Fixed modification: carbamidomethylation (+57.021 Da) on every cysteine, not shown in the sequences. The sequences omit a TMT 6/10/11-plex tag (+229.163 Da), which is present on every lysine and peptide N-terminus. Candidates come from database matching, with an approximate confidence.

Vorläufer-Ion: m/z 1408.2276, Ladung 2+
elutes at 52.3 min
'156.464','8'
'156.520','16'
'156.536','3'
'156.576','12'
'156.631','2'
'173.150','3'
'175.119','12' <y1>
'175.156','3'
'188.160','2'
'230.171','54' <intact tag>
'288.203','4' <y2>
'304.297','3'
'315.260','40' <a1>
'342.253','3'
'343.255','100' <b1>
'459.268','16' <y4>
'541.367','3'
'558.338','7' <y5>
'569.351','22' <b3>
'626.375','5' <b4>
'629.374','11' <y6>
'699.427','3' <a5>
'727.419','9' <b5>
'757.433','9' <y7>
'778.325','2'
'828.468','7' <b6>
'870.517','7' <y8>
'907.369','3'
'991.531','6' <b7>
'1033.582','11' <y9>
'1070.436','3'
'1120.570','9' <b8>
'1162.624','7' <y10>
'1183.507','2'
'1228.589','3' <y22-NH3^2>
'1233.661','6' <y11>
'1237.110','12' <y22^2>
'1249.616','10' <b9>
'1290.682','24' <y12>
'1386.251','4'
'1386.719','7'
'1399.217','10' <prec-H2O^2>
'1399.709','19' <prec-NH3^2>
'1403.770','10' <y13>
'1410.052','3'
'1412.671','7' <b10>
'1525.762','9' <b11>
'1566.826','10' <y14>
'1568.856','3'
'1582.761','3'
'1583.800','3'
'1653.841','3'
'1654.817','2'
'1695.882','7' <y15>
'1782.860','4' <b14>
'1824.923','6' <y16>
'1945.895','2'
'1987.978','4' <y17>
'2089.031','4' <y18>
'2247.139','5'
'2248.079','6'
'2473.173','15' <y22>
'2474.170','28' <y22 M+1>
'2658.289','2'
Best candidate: LPEGTTYEEYLGAEYLQAVGNIR
Match confidence: 99%
Formula: C124[13C]4H196N29[15N]O41
Precursor error: +4.5 ppm
Explained intensity: 83%
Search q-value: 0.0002

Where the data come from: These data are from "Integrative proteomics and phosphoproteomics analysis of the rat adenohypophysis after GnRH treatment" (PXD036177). Species sampled: Rattus norvegicus. Sample details: material: adenohypophysis; multiplexed conditions: negative control and GnRH (gonadorelin) treated. Protease used: trypsin. Instrument: Q Exactive HF (fragmentation by HCD).